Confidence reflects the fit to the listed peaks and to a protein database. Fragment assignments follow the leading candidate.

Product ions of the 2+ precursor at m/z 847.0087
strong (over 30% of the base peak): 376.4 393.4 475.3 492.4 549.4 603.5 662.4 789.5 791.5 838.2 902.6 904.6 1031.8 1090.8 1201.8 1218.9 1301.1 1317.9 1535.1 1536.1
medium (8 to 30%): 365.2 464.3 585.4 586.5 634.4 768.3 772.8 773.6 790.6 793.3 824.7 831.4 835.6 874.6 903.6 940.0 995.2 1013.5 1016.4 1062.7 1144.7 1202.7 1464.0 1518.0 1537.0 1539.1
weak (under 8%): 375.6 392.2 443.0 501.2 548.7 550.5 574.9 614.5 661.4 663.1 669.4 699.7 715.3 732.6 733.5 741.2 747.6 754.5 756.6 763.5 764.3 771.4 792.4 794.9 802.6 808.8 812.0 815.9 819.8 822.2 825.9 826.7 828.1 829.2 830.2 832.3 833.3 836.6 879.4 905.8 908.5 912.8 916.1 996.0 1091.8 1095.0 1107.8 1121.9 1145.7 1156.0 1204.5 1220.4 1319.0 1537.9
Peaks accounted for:
y1+ +K(tmt)	376.4
y2+ +V	475.3
y3+ +Q	603.5
y4+ +W	789.5
y5+ +I	902.6
y6+ +E	1031.8
y7+ +I	1144.7
y8+ +G	1201.8
y9+ +V	1301.1
b1+ +(tmt)-Y	393.4
b2+ +V	492.4
b3+ +G	549.4
b4+ +I	662.4
b5+ +E	791.5
b6+ +I	904.6
b7+ +W	1090.8
b8+ +Q	1218.9
b9+ +V	1317.9
y3-H2O+	585.4
a1+	365.2
a2+	464.3
a4+	634.4
a7+	1062.7
precursor-H2O++	838.2
b3+ 13C	550.5
y4+ 13C	790.6
b5+ 13C	792.4
y5+ 13C	903.6
b7+ 13C	1091.8
y7+ 13C	1145.7
y8+ 13C	1202.7
b9+ 13C	1319.0
Possible sequences:
* (tmt)-YVGIEIWQVK(tmt) | 99%
Modified residues: a TMT 6/10/11-plex tag on the N-terminus and a TMT 6/10/11-plex tag on K10
Matched intensity: 65%
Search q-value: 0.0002
Precursor neutral mass: 1692.003 Da

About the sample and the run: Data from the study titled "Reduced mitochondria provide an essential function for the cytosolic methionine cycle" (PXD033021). The biological material was derived from Paratrimastix pyriformis. Conditions of this sample: material: cells; tmt channels: differential centrifugation subcellular fractions (LOPIT). The peptides come from proteins digested with trypsin. Peptides were fragmented with CID and the spectra were recorded on Orbitrap Fusion. Expect fragment mass errors of up to 0.5 m/z.